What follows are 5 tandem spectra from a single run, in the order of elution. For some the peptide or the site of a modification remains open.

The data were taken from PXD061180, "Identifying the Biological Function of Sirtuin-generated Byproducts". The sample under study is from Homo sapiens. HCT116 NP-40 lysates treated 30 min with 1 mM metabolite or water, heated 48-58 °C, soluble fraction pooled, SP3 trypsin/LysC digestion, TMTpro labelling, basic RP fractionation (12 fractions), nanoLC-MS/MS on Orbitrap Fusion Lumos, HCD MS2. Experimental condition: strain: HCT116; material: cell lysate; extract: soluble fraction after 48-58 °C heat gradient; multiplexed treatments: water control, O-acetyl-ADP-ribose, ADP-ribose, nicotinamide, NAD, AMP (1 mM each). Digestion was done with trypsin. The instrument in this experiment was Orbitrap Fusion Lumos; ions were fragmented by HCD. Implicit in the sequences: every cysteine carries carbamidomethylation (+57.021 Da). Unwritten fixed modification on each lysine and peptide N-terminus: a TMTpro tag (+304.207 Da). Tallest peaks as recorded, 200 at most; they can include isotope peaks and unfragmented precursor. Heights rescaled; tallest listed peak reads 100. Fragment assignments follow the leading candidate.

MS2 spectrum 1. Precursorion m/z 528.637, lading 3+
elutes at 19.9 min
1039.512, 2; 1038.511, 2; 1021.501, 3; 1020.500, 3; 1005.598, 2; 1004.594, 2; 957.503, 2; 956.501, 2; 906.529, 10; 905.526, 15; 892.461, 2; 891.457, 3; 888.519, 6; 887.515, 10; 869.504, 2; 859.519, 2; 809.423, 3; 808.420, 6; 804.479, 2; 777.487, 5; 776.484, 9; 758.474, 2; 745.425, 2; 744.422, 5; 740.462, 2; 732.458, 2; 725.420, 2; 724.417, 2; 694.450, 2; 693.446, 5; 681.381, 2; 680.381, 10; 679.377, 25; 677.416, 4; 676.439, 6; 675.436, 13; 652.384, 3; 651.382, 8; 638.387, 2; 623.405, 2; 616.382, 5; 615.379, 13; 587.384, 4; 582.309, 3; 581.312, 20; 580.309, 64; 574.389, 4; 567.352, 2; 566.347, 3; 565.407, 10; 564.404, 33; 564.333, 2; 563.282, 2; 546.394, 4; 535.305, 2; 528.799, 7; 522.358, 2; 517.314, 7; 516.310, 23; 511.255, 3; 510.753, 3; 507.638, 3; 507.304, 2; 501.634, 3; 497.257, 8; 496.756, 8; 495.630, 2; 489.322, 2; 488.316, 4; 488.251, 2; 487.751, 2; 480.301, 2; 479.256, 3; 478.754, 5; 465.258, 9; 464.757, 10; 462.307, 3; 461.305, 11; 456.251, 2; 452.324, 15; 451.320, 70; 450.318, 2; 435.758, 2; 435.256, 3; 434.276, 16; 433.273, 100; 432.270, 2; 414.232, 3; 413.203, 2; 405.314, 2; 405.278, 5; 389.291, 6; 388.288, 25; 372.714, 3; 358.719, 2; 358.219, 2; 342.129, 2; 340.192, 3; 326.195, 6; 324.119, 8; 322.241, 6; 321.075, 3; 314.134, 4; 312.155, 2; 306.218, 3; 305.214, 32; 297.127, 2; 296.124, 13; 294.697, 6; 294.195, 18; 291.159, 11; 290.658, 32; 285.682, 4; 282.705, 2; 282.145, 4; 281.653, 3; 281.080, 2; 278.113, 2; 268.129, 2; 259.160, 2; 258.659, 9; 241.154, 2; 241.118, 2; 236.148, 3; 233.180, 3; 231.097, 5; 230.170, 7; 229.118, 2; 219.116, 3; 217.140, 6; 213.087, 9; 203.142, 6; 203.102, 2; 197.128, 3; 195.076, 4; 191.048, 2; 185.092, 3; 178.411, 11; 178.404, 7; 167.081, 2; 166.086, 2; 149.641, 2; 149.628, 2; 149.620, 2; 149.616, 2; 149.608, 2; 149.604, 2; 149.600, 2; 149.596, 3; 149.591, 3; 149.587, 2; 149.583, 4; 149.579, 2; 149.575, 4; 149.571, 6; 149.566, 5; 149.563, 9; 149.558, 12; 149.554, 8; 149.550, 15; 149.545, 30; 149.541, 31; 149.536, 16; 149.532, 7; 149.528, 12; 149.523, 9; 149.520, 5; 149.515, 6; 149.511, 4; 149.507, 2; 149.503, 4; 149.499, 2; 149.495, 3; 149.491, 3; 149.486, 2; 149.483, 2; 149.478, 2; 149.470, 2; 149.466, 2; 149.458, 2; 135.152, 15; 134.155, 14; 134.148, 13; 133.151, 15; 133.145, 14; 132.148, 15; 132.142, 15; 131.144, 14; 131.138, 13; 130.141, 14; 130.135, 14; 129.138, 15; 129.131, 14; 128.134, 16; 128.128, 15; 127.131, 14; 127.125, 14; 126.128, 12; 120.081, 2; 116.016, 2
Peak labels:
* 451.320 = y1 +K
* 564.404 = y2 +L
* 282.705 = y2(2+)
* 693.446 = y3 +E
* 776.484 = y4 +T[-18.0106]
* 905.526 = y5 +E
* 1004.594 = y6 +V
* 433.273 = b1 +Q
* 580.309 = b2 +M[+15.9949]
* 679.377 = b3 +V
* 808.420 = b4 +E
* 891.457 = b5 +T[-18.0106]
* 1020.500 = b6 +E
* 546.394 = y2-18
* 675.436 = y3-18
* 758.474 = y4-18
* 887.515 = y5-18
* 516.310 = b2-64
* 563.282 = b2-17
* 615.379 = b3-64
* 744.422 = b4-64
* 956.501 = b6-64
* 405.278 = a1
* 651.382 = a3
* 507.304 = parent-64(3+)
* 312.155 = internal VET[-18.0106]
* 324.119 = internal ET[-18.0106]E-18
* 342.129 = internal ET[-18.0106]E
* 305.214 = intact tag
* 126.128 = reporter
* 127.125 = reporter
* 127.131 = reporter
* 128.128 = reporter
* 128.134 = reporter
* 129.131 = reporter
* 129.138 = reporter
* 130.135 = reporter
* 130.141 = reporter
* 131.138 = reporter
* 131.144 = reporter
* 132.142 = reporter
* 132.148 = reporter
* 133.145 = reporter
* 133.151 = reporter
* 134.148 = reporter
* 134.155 = reporter
* 135.152 = reporter
* 306.218 = intact tag M+1
* 434.276 = b1 M+1
* 452.324 = y1 M+1
* 507.638 = parent-64(3+) M+1
* 517.314 = b2-64 M+1
* 565.407 = y2 M+1
* 581.312 = b2 M+1
* 616.382 = b3-64 M+1
* 652.384 = a3 M+1
* 676.439 = y3-18 M+1
* 680.381 = b3 M+1
* 681.381 = b3 M+2
* 694.450 = y3 M+1
* 745.425 = b4-64 M+1
* 777.487 = y4 M+1
* 809.423 = b4 M+1
* 888.519 = y5-18 M+1
* 892.461 = b5 M+1
* 906.529 = y5 M+1
* 957.503 = b6-64 M+1
* 1005.598 = y6 M+1
* 1021.501 = b6 M+1
Best match: QM[+15.9949]VET[-18.0106]ELK (80%); QM[+15.9949]VETE[-18.0106]LK (5%)
Positional isomers that this scan does not fully resolve.

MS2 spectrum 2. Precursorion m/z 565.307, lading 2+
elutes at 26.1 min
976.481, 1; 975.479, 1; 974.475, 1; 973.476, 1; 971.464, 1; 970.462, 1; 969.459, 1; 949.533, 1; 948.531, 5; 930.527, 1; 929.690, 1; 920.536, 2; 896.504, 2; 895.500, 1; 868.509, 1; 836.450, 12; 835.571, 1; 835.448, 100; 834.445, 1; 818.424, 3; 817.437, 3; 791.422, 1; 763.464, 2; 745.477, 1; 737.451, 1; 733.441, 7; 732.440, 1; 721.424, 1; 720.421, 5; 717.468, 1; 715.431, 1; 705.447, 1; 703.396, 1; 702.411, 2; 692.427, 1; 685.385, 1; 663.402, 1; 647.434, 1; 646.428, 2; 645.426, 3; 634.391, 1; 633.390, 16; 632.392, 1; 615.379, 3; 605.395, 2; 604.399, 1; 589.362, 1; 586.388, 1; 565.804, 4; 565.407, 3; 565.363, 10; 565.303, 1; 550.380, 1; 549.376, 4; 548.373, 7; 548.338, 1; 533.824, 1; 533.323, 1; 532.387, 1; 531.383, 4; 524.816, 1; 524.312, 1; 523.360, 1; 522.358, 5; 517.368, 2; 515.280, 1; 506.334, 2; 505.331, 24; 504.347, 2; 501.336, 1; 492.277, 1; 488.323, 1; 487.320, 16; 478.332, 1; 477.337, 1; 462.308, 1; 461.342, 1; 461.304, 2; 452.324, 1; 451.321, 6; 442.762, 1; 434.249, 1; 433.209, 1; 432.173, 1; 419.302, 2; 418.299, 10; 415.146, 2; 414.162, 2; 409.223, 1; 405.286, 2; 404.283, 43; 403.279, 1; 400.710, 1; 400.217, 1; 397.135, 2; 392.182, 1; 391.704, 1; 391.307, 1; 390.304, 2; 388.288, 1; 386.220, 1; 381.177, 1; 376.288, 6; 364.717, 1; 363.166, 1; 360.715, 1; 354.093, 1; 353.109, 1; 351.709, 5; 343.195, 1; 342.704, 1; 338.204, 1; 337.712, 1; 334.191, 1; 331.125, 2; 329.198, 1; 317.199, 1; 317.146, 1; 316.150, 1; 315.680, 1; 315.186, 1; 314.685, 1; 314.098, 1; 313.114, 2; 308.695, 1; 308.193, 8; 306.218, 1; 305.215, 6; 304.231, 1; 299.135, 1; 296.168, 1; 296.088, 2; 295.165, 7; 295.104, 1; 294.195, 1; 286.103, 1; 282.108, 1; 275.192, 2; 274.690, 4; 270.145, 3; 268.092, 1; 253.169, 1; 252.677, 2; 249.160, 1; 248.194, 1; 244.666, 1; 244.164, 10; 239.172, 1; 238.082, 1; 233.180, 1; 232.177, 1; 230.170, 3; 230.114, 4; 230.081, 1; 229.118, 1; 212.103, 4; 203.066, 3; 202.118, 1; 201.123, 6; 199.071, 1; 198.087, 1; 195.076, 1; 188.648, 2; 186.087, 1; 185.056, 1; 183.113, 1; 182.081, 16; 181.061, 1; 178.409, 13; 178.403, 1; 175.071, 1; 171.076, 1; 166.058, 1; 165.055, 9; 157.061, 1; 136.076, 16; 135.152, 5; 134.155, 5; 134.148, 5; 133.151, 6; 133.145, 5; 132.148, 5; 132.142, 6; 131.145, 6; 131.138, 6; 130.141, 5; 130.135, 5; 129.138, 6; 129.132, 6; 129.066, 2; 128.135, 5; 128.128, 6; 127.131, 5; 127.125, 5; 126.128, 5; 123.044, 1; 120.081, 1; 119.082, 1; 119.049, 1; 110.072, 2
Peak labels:
* 182.081 = y1 +Y
* 295.165 = y2 +L
* 404.283 = b1 +V
* 505.331 = b2 +T
* 633.390 = b3 +Q
* 720.421 = b4 +S
* 835.448 = b5 +D
* 948.531 = b6 +L
* 392.182 = y3-18
* 487.320 = b2-18
* 615.379 = b3-18
* 702.411 = b4-18
* 703.396 = b4-17
* 817.437 = b5-18
* 818.424 = b5-17
* 930.527 = b6-18
* 376.288 = a1
* 477.337 = a2
* 605.395 = a3
* 692.427 = a4
* 920.536 = a6
* 565.303 = parent(2+)
* 175.071 = internal SD-28
* 185.056 = internal SD-18
* 201.123 = internal DL-28
* 202.118 = internal TQ-28
* 203.066 = internal SD
* 212.103 = internal TQ-18
* 229.118 = internal DL
* 230.114 = internal TQ
* 299.135 = internal TQS-18
* 313.114 = internal QSD-18
* 316.150 = internal SDL
* 317.146 = internal TQS
* 331.125 = internal QSD
* 432.173 = internal TQSD
* 136.076 = immonium Y
* 305.215 = intact tag
* 126.128 = reporter
* 127.125 = reporter
* 127.131 = reporter
* 128.128 = reporter
* 128.135 = reporter
* 129.132 = reporter
* 129.138 = reporter
* 130.135 = reporter
* 130.141 = reporter
* 131.138 = reporter
* 131.145 = reporter
* 132.142 = reporter
* 132.148 = reporter
* 133.145 = reporter
* 133.151 = reporter
* 134.148 = reporter
* 134.155 = reporter
* 135.152 = reporter
* 296.168 = y2 M+1
* 306.218 = intact tag M+1
* 405.286 = b1 M+1
* 488.323 = b2-18 M+1
* 506.334 = b2 M+1
* 634.391 = b3 M+1
* 721.424 = b4 M+1
* 836.450 = b5 M+1
* 949.533 = b6 M+1
Best match: VTQSDLY (99%)

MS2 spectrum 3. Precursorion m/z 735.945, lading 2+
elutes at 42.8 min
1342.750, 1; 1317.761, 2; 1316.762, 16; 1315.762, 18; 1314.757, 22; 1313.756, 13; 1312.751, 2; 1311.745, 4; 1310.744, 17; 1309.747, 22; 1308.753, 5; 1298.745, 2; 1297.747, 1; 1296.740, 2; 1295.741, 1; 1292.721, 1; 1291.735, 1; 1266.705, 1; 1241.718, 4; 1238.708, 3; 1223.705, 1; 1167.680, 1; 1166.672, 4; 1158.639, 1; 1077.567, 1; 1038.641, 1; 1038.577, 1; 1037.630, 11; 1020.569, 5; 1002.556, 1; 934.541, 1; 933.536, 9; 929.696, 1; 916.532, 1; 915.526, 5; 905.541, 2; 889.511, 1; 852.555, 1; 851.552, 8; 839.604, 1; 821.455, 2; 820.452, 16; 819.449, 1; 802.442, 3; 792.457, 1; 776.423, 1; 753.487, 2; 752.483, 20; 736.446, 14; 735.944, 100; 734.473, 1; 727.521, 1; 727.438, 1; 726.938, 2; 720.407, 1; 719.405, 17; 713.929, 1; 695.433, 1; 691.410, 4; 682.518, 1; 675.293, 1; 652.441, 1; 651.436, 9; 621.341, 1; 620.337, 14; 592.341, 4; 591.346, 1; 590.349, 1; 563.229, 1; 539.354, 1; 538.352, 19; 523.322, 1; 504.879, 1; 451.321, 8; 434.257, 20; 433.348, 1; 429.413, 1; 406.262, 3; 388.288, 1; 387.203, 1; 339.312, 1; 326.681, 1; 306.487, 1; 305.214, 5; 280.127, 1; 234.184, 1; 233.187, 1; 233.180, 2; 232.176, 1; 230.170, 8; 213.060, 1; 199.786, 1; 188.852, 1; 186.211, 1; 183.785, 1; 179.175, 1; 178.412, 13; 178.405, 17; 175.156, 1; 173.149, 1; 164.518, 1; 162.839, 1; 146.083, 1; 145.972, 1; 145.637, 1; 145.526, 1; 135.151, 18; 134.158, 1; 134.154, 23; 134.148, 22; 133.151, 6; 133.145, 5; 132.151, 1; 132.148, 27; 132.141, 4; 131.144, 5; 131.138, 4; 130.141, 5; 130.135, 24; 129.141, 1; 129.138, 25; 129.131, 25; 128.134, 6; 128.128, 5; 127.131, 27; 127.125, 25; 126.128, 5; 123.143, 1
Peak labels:
* 451.321 = y1 +K
* 538.352 = y2 +S
* 651.436 = y3 +I
* 752.483 = y4 +T
* 851.552 = y5 +V
* 1037.630 = y6 +W
* 434.257 = b1 +E
* 620.337 = b2 +W
* 719.405 = b3 +V
* 820.452 = b4 +T
* 933.536 = b5 +I
* 1020.569 = b6 +S
* 734.473 = y4-18
* 802.442 = b4-18
* 915.526 = b5-18
* 1002.556 = b6-18
* 406.262 = a1
* 592.341 = a2
* 691.410 = a3
* 792.457 = a4
* 905.541 = a5
* 726.938 = parent-18(2+)
* 735.944 = parent(2+)
* 387.203 = internal WVT
* 305.214 = intact tag
* 126.128 = reporter
* 127.125 = reporter
* 127.131 = reporter
* 128.128 = reporter
* 128.134 = reporter
* 129.131 = reporter
* 129.138 = reporter
* 129.141 = reporter
* 130.135 = reporter
* 130.141 = reporter
* 131.138 = reporter
* 131.144 = reporter
* 132.141 = reporter
* 132.148 = reporter
* 132.151 = reporter
* 133.145 = reporter
* 133.151 = reporter
* 134.148 = reporter
* 134.154 = reporter
* 134.158 = reporter
* 135.151 = reporter
* 539.354 = y2 M+1
* 621.341 = b2 M+1
* 652.441 = y3 M+1
* 720.407 = b3 M+1
* 727.438 = parent-18(2+) M+1
* 736.446 = parent(2+) M+1
* 753.487 = y4 M+1
* 821.455 = b4 M+1
* 852.555 = y5 M+1
* 916.532 = b5-18 M+1
* 934.541 = b5 M+1
* 1038.641 = y6 M+1
Best match: EWVTISK (99%)

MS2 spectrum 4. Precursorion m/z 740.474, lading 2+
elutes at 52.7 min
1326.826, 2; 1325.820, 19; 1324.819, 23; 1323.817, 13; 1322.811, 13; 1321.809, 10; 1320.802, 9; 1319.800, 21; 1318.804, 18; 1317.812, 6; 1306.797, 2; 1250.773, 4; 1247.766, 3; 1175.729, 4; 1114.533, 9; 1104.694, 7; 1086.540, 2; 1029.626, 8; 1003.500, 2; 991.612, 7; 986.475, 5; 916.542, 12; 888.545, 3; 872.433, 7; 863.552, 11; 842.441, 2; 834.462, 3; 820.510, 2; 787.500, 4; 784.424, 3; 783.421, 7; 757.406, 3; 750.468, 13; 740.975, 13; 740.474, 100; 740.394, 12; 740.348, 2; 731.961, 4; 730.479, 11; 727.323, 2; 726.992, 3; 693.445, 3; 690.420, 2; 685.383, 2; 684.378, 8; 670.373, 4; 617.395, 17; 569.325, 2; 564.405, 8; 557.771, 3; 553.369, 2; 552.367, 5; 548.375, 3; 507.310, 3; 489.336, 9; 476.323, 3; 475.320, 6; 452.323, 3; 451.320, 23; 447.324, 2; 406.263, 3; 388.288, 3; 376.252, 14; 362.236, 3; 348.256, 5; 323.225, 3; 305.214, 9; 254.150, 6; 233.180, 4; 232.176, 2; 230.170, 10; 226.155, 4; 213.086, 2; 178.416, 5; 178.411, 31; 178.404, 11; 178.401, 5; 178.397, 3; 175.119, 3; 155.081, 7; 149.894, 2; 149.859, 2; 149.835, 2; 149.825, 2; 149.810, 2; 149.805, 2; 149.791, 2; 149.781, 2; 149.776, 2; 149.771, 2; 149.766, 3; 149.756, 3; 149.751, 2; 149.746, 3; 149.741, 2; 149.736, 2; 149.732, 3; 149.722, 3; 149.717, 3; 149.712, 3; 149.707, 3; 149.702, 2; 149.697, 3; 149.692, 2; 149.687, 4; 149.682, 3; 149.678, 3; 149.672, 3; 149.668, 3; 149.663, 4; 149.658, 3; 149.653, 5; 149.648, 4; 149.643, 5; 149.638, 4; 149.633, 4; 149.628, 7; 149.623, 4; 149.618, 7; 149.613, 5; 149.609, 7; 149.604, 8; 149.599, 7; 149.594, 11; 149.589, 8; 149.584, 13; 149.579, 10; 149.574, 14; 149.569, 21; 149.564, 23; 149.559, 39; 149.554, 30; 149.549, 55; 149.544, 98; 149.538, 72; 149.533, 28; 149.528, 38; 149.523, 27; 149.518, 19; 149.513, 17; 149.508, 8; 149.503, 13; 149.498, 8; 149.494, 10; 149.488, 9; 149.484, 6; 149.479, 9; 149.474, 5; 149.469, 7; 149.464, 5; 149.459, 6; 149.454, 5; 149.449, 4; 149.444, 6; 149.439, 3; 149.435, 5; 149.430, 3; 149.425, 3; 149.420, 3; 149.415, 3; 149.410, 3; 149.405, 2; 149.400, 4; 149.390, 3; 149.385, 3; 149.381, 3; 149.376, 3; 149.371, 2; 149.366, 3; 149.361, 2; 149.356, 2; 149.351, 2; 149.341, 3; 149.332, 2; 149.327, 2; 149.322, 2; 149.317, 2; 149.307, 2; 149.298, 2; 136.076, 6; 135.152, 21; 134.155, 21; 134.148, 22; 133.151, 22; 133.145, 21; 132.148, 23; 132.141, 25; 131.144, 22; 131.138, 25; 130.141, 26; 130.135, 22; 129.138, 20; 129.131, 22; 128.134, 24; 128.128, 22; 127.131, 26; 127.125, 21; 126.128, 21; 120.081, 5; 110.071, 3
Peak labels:
* 451.320 = y1 +K
* 564.405 = y2 +L
* 693.445 = y3 +E
* 750.468 = y4 +G
* 863.552 = y5 +L
* 991.612 = y6 +Q
* 1104.694 = y7 +L
* 376.252 = b1 +A
* 489.336 = b2 +L
* 617.395 = b3 +Q
* 730.479 = b4 +L
* 787.500 = b5 +G
* 916.542 = b6 +E
* 1029.626 = b7 +L
* 348.256 = a1
* 888.545 = a6
* 731.961 = parent-17(2+)
* 740.474 = parent(2+)
* 305.214 = intact tag
* 126.128 = reporter
* 127.125 = reporter
* 127.131 = reporter
* 128.128 = reporter
* 128.134 = reporter
* 129.131 = reporter
* 129.138 = reporter
* 130.135 = reporter
* 130.141 = reporter
* 131.138 = reporter
* 131.144 = reporter
* 132.141 = reporter
* 132.148 = reporter
* 133.145 = reporter
* 133.151 = reporter
* 134.148 = reporter
* 134.155 = reporter
* 135.152 = reporter
* 452.323 = y1 M+1
* 740.975 = parent(2+) M+1
Best match: ALQLGELK (90%)

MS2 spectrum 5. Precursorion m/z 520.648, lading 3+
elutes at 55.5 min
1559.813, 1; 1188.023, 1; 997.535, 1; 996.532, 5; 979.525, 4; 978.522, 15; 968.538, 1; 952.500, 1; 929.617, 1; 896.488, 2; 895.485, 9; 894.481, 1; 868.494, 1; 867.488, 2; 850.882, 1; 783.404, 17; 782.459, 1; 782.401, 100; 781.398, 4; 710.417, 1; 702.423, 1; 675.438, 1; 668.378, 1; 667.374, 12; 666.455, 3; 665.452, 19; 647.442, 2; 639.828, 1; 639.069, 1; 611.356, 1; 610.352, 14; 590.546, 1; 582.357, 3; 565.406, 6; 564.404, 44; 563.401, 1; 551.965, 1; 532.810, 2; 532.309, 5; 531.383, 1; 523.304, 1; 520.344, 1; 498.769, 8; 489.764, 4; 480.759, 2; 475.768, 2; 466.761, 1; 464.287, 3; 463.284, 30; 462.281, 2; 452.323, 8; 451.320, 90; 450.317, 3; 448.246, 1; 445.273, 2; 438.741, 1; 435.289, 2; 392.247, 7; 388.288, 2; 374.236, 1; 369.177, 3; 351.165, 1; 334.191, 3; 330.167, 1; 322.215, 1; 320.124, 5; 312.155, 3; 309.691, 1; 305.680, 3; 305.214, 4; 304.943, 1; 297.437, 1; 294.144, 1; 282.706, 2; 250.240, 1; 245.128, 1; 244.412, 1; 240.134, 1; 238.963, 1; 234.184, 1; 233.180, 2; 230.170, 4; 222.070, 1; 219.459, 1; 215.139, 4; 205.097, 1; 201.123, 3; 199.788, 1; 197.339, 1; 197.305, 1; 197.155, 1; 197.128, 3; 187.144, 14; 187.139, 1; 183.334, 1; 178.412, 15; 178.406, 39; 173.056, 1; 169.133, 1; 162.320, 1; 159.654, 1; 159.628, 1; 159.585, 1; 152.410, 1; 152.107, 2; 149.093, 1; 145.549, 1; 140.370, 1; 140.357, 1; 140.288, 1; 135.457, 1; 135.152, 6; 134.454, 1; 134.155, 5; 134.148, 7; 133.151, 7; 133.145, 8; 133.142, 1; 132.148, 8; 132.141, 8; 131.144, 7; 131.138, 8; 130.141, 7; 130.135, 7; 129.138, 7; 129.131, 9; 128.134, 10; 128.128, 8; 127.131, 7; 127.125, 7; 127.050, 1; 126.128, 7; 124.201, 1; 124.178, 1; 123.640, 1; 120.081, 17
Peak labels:
* 451.320 = y1 +K
* 564.404 = y2 +I
* 282.706 = y2(2+)
* 665.452 = y3 +T
* 392.247 = b1 +S
* 463.284 = b2 +A
* 610.352 = b3 +F
* 667.374 = b4 +G
* 782.401 = b5 +D
* 895.485 = b6 +L
* 996.532 = b7 +T
* 647.442 = y3-18
* 445.273 = b2-18
* 978.522 = b7-18
* 435.289 = a2
* 582.357 = a3
* 867.488 = a6
* 968.538 = a7
* 173.056 = internal GD
* 187.144 = internal LT-28
* 197.128 = internal LT-18
* 205.097 = internal FG
* 215.139 = internal LT
* 312.155 = internal DLT-18
* 320.124 = internal FGD
* 330.167 = internal DLT
* 120.081 = immonium F
* 305.214 = intact tag
* 126.128 = reporter
* 127.125 = reporter
* 127.131 = reporter
* 128.128 = reporter
* 128.134 = reporter
* 129.131 = reporter
* 129.138 = reporter
* 130.135 = reporter
* 130.141 = reporter
* 131.138 = reporter
* 131.144 = reporter
* 132.141 = reporter
* 132.148 = reporter
* 133.142 = reporter
* 133.145 = reporter
* 133.151 = reporter
* 134.148 = reporter
* 134.155 = reporter
* 135.152 = reporter
* 452.323 = y1 M+1
* 464.287 = b2 M+1
* 565.406 = y2 M+1
* 611.356 = b3 M+1
* 666.455 = y3 M+1
* 668.378 = b4 M+1
* 783.404 = b5 M+1
* 868.494 = a6 M+1
* 896.488 = b6 M+1
* 979.525 = b7-18 M+1
* 997.535 = b7 M+1
Best match: SAFGDLTIK (99%)